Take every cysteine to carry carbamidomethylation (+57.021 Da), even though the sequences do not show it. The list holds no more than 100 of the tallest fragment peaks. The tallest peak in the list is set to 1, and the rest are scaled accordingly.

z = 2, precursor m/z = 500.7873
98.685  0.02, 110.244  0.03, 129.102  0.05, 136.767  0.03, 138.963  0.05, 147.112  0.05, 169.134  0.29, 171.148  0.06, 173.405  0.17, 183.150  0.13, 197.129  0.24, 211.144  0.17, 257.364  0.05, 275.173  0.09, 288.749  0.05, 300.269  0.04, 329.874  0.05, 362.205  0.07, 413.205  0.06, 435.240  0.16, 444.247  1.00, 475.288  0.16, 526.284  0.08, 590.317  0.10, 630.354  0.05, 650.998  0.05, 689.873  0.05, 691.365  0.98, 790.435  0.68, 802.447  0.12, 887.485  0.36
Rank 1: LPVTDLSQK (confident)
Monoisotopic mass: 999.5601 Da; Matched intensity: 85%; Protein: Periplasmic oligopeptide-binding protein (oppA, A0A0D8FXN5); Specificity: one end was not made by the enzyme; Stretches of unproven order: none
Fragment ions:
129.102	y1-H2O
147.112	y1
169.134	PV-CO internal
183.150	a2
197.129	PV internal
211.144	b2
275.173	y2
362.205	y3
413.205	PVTD internal
435.240	y8-H2O 2+
444.247	y8 2+
475.288	y4
526.284	b5
590.317	y5
691.365	y6
790.435	y7
887.485	y8

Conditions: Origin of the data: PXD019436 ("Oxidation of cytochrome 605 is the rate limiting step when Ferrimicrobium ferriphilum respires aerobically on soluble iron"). Taxonomy: Ferrimicrobium acidiphilum DSM 19497. Sample conditions: strain: DSM 19497; material: cells. Proteolysis: trypsin. Measured on Orbitrap Fusion (HCD).